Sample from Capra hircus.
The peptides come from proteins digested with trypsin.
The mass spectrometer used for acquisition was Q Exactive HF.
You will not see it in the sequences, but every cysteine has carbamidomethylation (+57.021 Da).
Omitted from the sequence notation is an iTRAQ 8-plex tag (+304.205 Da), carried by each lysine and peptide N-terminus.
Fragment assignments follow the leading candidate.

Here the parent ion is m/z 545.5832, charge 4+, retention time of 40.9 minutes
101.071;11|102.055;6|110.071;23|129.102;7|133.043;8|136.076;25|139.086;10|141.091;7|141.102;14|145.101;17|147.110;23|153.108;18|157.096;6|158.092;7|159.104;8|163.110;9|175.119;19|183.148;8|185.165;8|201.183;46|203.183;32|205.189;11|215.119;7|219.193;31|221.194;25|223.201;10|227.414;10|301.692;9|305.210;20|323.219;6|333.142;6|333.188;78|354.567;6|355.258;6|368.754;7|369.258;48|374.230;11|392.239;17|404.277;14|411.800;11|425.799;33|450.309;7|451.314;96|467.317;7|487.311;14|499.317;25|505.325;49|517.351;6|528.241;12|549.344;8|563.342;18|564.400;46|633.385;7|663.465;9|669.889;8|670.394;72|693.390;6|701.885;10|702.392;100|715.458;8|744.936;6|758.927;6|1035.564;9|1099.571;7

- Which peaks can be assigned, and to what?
  451.31 is y1 | 564.40 is y2 | 663.47 is y3 | 333.19 is y8^4 | 369.26 is b1^2 | 425.80 is b2^2 | 499.32 is b3^2 | 563.34 is b4^2 | 702.39 is b6^2 | 758.93 is b7^2 | 693.39 is b6-H2O^2 | 101.07 is immonium Q | 136.08 is immonium Y | 305.21 is tag ion

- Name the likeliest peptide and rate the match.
  KLM(+15.99)QYDIVIK
Confidence: very strong